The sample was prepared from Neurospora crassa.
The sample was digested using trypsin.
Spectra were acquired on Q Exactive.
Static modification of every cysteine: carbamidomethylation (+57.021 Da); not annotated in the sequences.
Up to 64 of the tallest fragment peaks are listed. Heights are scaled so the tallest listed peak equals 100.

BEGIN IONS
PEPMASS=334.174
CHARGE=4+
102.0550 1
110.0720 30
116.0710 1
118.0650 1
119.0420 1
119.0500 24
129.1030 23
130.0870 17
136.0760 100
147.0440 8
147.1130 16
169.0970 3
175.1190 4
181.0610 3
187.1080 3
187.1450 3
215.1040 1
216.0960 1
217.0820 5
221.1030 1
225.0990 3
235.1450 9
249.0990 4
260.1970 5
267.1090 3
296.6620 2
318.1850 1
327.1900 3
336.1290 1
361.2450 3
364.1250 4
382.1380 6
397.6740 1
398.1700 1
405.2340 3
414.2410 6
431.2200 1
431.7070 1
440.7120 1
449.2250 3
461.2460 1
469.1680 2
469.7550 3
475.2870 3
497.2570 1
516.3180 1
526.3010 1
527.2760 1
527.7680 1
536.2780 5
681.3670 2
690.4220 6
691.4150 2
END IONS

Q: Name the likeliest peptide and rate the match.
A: YVDEHSKNTLK
How sure: confident

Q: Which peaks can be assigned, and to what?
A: 102.0550 imm E; 110.0720 imm H; 129.1030 y1-H2O+; 130.0870 y1-NH3+; 136.0760 imm Y; 147.1130 y1+; 187.1080 int. VD-CO; 215.1040 int. VD; 216.0960 int. NT; 225.0990 int. HS; 235.1450 a2+; 249.0990 int. EH-H2O; 260.1970 y2+; 267.1090 int. EH; 361.2450 y3+; 364.1250 int. DEH-H2O; 382.1380 int. DEH; 405.2340 y7-H2O++; 414.2410 y7++; 469.1680 int. DEHS; 469.7550 y8-H2O++; 475.2870 y4+; 527.2760 y9-H2O++; 527.7680 y9-NH3++; 536.2780 y9++; 690.4220 y6+